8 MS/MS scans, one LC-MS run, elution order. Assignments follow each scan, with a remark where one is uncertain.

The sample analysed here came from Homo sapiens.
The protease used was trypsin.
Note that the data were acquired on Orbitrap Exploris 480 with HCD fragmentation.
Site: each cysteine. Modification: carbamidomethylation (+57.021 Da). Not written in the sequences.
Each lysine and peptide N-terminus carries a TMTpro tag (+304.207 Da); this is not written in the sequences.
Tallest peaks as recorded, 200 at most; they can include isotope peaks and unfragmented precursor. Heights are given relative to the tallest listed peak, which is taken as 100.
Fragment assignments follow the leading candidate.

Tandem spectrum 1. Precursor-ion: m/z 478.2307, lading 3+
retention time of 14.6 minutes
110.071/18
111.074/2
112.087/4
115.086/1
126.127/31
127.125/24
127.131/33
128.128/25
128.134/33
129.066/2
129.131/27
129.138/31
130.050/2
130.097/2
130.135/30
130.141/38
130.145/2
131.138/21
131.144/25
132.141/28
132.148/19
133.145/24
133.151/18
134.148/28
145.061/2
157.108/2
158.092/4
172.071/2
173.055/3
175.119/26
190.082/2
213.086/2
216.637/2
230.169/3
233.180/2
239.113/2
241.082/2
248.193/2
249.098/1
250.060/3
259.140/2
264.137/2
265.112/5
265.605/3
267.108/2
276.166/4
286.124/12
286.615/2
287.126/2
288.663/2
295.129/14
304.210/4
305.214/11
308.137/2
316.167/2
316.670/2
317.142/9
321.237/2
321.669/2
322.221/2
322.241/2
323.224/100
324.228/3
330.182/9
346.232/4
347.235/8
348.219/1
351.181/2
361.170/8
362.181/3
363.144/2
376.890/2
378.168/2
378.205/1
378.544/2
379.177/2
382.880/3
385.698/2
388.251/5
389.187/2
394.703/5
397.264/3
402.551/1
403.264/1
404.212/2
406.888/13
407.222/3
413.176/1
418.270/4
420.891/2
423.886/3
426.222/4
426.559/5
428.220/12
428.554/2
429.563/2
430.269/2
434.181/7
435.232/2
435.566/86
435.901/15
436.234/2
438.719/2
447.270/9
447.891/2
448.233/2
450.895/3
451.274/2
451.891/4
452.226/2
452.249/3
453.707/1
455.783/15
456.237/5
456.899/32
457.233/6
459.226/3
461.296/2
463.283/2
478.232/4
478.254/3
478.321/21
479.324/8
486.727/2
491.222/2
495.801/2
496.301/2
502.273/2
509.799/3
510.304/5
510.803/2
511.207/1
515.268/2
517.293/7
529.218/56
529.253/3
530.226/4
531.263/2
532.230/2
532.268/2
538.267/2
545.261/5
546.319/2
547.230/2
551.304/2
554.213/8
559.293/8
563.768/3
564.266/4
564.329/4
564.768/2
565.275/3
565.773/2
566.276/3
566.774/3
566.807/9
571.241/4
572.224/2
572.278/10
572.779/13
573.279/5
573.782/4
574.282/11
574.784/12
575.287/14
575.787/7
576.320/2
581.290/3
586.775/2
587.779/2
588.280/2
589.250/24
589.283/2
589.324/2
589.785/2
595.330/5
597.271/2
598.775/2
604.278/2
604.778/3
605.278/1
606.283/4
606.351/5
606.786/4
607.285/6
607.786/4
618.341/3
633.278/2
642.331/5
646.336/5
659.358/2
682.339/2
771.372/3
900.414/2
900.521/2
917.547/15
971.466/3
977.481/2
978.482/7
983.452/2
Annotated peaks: 175.119 = y1, 276.166 = y2, 216.637 = y3++, 576.320 = y5, 288.663 = y5++, 362.181 = y6++, 491.222 = y8++, 452.249 = b1, 581.290 = b2, 157.108 = y1-H2O, 158.092 = y1-NH3, 259.140 = y2-NH3, 502.273 = y4-NH3, 559.293 = y5-NH3, 659.358 = y6-CH4SO, 330.182 = y6-CH4SO++, 459.226 = y8-CH4SO++, 517.293 = b2-CH4SO, 646.336 = b3-CH4SO, 682.339 = a3, 456.899 = prec-CH4SO+++, 478.232 = prec+++, 112.087 = immonium R-NH3, 305.214 = tag ion, 126.127 = tag reporter, 127.125 = tag reporter, 127.131 = tag reporter, 128.128 = tag reporter, 128.134 = tag reporter, 129.131 = tag reporter, 129.138 = tag reporter, 130.135 = tag reporter, 130.141 = tag reporter, 130.145 = tag reporter, 131.138 = tag reporter, 131.144 = tag reporter, 132.141 = tag reporter, 132.148 = tag reporter, 133.145 = tag reporter, 133.151 = tag reporter, 134.148 = tag reporter, 457.233 = prec-CH4SO+++ isotope
Best candidate: M[Oxidation]EEM[Oxidation]GSRTR
Probability correct: 75%
Other contenders: none
Neutral mass: 1431.670 Da

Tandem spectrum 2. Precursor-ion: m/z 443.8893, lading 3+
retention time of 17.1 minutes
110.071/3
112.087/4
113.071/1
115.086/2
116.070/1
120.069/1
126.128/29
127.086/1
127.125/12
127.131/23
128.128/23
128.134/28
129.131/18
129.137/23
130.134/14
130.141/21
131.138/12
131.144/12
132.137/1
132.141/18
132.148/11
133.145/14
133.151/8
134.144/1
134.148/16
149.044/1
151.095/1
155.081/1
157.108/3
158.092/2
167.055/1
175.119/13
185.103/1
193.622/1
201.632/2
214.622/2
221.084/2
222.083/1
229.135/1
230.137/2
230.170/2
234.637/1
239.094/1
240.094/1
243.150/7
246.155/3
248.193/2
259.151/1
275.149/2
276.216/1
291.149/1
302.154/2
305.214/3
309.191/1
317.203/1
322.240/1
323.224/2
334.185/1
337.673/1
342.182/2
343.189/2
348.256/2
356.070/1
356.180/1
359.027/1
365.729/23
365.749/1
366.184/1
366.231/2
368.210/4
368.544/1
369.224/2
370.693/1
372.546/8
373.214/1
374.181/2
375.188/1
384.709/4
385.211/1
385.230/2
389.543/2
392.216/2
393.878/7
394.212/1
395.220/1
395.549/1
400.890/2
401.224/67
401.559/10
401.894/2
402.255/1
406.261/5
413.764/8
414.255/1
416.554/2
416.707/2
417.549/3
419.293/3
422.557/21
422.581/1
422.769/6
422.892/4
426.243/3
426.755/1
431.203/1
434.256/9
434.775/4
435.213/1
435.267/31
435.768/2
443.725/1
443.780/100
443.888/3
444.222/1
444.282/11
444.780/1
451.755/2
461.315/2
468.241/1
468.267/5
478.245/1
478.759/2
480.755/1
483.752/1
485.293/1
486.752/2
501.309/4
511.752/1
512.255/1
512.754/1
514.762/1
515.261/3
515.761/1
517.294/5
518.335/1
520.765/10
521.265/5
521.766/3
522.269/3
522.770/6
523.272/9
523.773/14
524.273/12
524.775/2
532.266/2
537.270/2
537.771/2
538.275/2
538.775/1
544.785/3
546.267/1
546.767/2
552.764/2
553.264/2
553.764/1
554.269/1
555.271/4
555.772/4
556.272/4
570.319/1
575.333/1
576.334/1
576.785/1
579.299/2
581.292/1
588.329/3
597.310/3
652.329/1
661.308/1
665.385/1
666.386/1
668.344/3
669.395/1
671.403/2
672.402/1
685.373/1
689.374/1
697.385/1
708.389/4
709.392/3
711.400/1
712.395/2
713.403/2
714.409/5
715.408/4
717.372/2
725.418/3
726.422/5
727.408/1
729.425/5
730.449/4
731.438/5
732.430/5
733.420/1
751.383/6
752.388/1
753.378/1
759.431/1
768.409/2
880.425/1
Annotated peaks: 175.119 = y1, 246.155 = y2, 402.255 = y3, 201.632 = y3++, 275.149 = y4++, 434.256 = b1, 581.292 = b2, 652.329 = b3, 157.108 = y1-H2O, 158.092 = y1-NH3, 385.230 = y3-NH3, 485.293 = y4-CH4SO, 532.266 = y4-NH3, 243.150 = y4-CH4SO++, 661.308 = y5-NH3, 685.373 = y6-CH4SO, 366.184 = y6-H2O++, 517.294 = b2-CH4SO, 588.329 = b3-CH4SO, 717.372 = b4-CH4SO, 406.261 = a1, 422.557 = prec-CH4SO+++, 443.888 = prec+++, 112.087 = immonium R-NH3, 305.214 = tag ion, 126.128 = tag reporter, 127.125 = tag reporter, 127.131 = tag reporter, 128.128 = tag reporter, 128.134 = tag reporter, 129.131 = tag reporter, 129.137 = tag reporter, 130.134 = tag reporter, 130.141 = tag reporter, 131.138 = tag reporter, 131.144 = tag reporter, 132.137 = tag reporter, 132.141 = tag reporter, 132.148 = tag reporter, 133.145 = tag reporter, 133.151 = tag reporter, 134.144 = tag reporter, 134.148 = tag reporter, 422.892 = prec-CH4SO+++ isotope, 444.222 = prec+++ isotope
Best candidate: EM[Oxidation]AEM[Oxidation]RAR
Probability correct: 90%
Other contenders: none
Calculated monoisotopic mass: 1328.6501 Da
Mass error: -3.1 ppm
Source protein: Prelamin-A/C (LMNA, P02545)
Protein's organism: Homo sapiens
Neutral mass: 1328.646 Da

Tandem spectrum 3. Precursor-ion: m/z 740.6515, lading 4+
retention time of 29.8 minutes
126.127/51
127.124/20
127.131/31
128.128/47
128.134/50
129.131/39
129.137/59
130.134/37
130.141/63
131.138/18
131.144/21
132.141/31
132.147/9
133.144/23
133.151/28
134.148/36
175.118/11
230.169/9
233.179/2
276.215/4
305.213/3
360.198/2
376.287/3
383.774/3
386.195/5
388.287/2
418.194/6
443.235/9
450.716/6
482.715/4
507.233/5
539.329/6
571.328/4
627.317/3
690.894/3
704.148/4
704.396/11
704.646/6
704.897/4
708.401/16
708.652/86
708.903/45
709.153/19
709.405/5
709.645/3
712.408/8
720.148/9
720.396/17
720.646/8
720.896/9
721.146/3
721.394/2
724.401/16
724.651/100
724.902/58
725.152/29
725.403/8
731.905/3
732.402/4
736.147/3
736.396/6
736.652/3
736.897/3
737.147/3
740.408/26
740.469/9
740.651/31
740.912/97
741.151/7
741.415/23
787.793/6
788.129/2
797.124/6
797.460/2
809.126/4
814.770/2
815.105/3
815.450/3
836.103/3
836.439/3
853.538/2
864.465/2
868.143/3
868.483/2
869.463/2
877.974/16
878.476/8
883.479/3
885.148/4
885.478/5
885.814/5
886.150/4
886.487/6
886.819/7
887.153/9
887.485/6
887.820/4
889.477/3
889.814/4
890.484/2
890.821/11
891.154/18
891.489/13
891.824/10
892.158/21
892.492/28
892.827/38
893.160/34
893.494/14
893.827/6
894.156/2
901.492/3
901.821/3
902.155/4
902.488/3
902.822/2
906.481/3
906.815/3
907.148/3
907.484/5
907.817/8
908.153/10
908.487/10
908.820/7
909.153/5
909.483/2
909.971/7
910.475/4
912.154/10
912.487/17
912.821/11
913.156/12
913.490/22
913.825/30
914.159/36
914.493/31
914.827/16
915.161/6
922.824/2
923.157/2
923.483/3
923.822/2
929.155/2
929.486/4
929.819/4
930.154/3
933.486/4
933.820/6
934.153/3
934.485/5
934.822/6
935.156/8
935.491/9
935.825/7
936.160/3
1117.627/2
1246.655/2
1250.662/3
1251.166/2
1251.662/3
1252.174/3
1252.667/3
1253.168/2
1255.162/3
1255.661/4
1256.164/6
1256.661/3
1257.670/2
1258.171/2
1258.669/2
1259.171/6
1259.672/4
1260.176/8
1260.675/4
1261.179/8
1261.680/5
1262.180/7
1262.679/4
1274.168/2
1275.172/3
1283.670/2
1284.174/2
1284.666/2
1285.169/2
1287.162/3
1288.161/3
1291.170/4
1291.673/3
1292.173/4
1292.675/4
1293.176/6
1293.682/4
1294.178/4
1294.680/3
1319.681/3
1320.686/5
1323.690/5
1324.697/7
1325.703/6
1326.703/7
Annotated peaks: 175.118 = y1, 360.198 = y3, 507.233 = y4, 418.194 = y7++, 482.715 = y8++, 909.971 = y13++, 571.328 = b4++, 929.155 = b16+++, 443.235 = y4-CH4SO, 386.195 = y7-CH4SO++, 450.716 = y8-CH4SO++, 877.974 = y13-CH4SO++, 724.651 = prec-CH4SO++++, 736.147 = prec-H2O++++, 736.396 = prec-NH3++++, 740.651 = prec++++, 305.213 = tag ion, 126.127 = tag reporter, 127.124 = tag reporter, 127.131 = tag reporter, 128.128 = tag reporter, 128.134 = tag reporter, 129.131 = tag reporter, 129.137 = tag reporter, 130.134 = tag reporter, 130.141 = tag reporter, 131.138 = tag reporter, 131.144 = tag reporter, 132.141 = tag reporter, 132.147 = tag reporter, 133.144 = tag reporter, 133.151 = tag reporter, 134.148 = tag reporter, 724.902 = prec-CH4SO++++ isotope, 725.152 = prec-CH4SO++++ 2nd isotope, 725.403 = prec-CH4SO++++ 3rd isotope, 736.652 = prec-NH3++++ isotope, 736.897 = prec-NH3++++ 2nd isotope, 737.147 = prec-NH3++++ 3rd isotope, 878.476 = y13-CH4SO++ isotope, 910.475 = y13++ isotope, 929.486 = b16+++ isotope, 929.819 = b16+++ 2nd isotope, 930.154 = b16+++ 3rd isotope
Best candidate: M[Oxidation]KQEPVKPEEGRDM[Oxidation]ANR
Probability correct: 55%
Other contenders: none
Neutral mass: 2958.577 Da

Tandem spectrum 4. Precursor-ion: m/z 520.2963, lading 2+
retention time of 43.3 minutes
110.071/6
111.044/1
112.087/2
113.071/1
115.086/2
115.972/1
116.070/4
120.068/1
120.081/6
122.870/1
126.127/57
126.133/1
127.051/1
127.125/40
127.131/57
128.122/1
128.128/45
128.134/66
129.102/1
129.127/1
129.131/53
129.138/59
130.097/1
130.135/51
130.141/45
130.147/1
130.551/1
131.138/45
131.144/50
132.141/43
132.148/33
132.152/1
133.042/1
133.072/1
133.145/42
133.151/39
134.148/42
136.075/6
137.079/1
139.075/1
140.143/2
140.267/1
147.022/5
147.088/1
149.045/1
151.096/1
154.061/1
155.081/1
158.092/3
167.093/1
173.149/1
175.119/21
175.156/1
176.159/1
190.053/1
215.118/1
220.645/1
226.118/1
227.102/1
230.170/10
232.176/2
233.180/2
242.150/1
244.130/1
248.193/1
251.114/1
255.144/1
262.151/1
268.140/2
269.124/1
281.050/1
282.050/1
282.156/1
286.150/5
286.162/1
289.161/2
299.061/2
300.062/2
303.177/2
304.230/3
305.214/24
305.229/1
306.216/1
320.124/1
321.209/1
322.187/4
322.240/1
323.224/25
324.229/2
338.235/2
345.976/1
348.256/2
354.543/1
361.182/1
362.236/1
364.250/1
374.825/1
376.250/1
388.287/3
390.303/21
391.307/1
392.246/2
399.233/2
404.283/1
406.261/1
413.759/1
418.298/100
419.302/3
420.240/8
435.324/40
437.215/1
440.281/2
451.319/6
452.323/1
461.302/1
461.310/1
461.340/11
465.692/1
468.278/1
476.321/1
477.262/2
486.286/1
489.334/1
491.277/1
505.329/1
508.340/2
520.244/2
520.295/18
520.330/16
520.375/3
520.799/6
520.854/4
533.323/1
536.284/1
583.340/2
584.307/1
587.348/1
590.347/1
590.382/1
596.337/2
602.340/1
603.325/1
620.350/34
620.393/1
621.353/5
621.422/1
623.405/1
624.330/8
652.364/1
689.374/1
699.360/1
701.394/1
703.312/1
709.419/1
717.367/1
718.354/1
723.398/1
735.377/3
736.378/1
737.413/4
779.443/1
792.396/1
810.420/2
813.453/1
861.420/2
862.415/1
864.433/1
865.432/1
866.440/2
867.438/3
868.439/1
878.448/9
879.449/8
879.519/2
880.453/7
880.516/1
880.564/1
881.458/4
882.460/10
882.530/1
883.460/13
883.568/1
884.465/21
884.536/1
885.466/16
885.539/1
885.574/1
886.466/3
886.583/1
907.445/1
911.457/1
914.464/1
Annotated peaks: none made
Best candidate: no peptide assigned
Neutral mass: 1038.578 Da

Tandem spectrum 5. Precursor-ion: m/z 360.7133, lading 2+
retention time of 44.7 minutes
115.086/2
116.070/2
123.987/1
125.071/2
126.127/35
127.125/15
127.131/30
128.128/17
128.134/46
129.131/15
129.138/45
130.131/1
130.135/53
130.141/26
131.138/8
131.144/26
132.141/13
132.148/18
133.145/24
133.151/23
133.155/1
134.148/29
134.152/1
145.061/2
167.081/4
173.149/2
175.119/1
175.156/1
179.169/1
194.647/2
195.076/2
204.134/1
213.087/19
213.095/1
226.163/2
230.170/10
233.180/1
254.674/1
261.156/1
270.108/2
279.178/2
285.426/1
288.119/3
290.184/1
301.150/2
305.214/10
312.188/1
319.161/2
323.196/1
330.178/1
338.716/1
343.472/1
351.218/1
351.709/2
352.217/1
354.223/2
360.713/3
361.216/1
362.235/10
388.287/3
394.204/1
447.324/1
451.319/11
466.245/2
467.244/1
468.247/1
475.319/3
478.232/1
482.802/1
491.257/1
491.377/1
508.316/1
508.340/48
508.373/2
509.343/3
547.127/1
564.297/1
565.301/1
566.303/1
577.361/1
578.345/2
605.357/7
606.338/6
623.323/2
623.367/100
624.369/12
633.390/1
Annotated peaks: none made
Best candidate: no reliable match
Neutral mass: 719.412 Da

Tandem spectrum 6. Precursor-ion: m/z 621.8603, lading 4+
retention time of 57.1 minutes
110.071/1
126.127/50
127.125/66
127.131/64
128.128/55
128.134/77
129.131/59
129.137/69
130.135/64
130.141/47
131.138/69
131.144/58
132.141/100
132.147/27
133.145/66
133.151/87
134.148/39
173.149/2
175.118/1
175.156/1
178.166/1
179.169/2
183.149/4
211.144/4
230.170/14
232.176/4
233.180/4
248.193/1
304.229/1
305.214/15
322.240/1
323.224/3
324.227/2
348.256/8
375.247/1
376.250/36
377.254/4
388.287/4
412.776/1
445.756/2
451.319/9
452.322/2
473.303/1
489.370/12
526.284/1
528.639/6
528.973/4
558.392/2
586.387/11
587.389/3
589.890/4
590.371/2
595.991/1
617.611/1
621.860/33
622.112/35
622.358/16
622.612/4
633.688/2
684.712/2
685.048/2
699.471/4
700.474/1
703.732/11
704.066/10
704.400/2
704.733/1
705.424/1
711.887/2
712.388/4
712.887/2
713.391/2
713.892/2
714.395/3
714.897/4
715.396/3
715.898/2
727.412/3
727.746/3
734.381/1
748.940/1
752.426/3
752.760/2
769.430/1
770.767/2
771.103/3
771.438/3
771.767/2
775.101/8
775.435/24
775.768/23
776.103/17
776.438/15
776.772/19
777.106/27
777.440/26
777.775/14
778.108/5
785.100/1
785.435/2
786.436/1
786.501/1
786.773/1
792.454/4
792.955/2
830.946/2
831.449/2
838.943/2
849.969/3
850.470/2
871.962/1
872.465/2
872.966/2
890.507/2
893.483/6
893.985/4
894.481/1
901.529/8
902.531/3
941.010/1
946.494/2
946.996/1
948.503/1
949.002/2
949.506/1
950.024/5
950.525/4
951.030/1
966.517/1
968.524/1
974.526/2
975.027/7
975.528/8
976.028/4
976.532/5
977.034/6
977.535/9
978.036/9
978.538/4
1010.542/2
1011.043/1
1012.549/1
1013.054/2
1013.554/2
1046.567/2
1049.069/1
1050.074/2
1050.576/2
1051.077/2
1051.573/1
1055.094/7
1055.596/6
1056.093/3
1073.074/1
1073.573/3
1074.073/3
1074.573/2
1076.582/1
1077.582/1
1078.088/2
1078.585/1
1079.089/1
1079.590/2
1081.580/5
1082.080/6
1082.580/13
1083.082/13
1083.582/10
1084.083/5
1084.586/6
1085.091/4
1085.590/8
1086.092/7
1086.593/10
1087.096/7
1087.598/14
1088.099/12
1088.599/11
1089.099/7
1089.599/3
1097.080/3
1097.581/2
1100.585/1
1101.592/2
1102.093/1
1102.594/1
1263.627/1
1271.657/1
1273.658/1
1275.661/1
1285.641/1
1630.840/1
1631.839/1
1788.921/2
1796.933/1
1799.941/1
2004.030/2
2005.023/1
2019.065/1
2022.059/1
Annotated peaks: none made
Best candidate: not identified
Neutral mass: 2483.412 Da

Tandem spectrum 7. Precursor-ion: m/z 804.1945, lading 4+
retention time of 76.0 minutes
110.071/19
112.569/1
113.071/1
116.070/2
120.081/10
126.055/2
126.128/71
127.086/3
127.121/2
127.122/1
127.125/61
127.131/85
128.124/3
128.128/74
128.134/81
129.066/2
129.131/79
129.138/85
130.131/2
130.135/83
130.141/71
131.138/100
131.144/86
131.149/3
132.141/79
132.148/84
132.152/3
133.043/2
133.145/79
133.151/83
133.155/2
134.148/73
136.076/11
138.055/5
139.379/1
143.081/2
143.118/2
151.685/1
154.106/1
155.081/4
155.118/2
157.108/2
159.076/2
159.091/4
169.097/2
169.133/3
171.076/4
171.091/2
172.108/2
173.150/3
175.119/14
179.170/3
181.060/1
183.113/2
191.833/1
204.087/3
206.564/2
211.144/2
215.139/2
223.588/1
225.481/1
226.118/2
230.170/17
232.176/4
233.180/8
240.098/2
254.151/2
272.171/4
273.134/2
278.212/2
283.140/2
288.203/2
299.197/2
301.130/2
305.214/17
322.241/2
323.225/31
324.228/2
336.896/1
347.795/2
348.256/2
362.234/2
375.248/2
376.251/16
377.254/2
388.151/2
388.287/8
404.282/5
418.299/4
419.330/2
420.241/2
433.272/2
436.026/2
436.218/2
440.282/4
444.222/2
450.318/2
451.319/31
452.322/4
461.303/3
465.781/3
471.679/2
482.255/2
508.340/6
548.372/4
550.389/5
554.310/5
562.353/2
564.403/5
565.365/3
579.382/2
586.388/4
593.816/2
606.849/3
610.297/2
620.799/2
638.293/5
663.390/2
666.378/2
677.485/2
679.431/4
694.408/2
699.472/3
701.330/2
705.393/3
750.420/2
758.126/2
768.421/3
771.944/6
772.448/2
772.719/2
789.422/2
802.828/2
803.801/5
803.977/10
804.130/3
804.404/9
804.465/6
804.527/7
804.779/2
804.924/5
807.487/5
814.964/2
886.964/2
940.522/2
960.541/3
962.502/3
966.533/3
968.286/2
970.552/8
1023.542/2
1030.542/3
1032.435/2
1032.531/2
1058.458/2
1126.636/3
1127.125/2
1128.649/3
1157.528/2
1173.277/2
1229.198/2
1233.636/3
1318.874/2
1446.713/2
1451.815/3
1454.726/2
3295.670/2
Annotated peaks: none made
Best candidate: no confident match
Neutral mass: 3212.749 Da

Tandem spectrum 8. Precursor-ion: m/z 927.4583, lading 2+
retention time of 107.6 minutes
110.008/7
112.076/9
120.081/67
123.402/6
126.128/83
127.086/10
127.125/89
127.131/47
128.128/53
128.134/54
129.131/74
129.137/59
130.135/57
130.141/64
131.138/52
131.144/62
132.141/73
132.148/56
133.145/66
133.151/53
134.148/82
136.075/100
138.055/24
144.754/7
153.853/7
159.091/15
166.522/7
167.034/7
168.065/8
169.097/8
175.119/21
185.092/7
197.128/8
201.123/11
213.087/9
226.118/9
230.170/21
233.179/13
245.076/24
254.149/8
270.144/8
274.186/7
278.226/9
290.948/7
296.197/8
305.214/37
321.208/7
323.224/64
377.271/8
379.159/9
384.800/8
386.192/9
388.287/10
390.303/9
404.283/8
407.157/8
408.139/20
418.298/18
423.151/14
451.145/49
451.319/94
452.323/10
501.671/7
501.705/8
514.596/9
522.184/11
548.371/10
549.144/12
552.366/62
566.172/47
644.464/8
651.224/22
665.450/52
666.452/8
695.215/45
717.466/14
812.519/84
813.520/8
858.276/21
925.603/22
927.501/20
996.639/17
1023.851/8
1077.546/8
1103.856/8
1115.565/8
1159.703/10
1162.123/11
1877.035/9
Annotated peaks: none made
Best candidate: unidentified
Neutral mass: 1852.902 Da